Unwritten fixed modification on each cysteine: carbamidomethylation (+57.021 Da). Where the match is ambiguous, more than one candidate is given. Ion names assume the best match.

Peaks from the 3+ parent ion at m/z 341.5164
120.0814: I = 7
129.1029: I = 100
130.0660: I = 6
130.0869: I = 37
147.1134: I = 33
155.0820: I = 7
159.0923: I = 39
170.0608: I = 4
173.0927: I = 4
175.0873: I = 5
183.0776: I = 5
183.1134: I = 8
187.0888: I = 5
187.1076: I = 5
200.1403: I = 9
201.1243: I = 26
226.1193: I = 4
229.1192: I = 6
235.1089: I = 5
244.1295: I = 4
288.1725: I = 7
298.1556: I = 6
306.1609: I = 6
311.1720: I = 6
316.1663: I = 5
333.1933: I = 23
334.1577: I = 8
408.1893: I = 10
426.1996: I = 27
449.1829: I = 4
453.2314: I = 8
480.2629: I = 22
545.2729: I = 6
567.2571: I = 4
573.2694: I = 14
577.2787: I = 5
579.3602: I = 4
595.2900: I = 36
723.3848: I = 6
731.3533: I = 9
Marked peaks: 147.1134: y1 | 333.1933: y2 | 480.2629: y3 | 595.2900: y4 | 723.3848: y5 | 229.1192: b2 | 129.1029: y1-H2O | 130.0869: y1-NH3 | 316.1663: y2-NH3 | 577.2787: y4-H2O | 453.2314: y7-H2O^2+ | 201.1243: a2 | 200.1403: int. AK | 244.1295: int. KD | 306.1609: int. FW-CO | 334.1577: int. FW | 449.1829: int. DFW | 120.0814: immonium F | 159.0923: immonium W
Sequence: VEAKDFWK, probability 99%
Modified residues: none
Elemental formula: C49H71N11O13
Calculated monoisotopic mass: 1021.5233 Da
Share of listed intensity explained: 72%
Source protein: 60S ribosomal export protein NMD3 (NMD3, Q96D46)

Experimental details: Organism of origin: Homo sapiens. For digestion, trypsin was used. Fragmentation: HCD.